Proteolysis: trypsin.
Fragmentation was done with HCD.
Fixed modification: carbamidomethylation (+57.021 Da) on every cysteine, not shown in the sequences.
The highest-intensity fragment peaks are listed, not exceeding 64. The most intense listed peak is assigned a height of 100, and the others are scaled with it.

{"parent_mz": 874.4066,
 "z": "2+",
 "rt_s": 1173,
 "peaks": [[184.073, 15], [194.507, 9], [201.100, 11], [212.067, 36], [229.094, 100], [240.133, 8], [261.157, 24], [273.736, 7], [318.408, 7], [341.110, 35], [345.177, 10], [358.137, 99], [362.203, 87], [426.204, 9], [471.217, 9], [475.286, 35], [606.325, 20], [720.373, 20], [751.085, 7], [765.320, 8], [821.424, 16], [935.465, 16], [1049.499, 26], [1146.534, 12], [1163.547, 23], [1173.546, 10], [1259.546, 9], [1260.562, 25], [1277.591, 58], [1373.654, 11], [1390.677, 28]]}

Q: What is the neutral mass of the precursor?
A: Applying (m/z − 1.00728) × 2 yields 1746.799 Da.

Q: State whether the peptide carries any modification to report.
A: No modifications to list.

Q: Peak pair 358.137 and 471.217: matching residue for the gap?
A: A residue mass of 113.084, that of leucine or isoleucine (L/I), matches the observed gap of 113.080.

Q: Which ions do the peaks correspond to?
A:
y2: 261.157
y3: 362.203
y4: 475.286
y5: 606.325
y6: 720.373
y7: 821.424
y8: 935.465
y9: 1049.499
y10: 1163.547
y11: 1277.591
y12: 1390.677
b2: 229.094
b3: 358.137
b4: 471.217
y3-NH3: 345.177
y10-NH3: 1146.534
y11-NH3: 1260.562
y12-NH3: 1373.654
b2-NH3: 212.067
b3-NH3: 341.110
a2: 201.100

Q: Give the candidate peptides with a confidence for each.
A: NNELNNNNTNMITNK, high, 99%

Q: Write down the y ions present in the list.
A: y2, y3, y4, y5, y6, y7, y8, y9, y10, y11 and y12.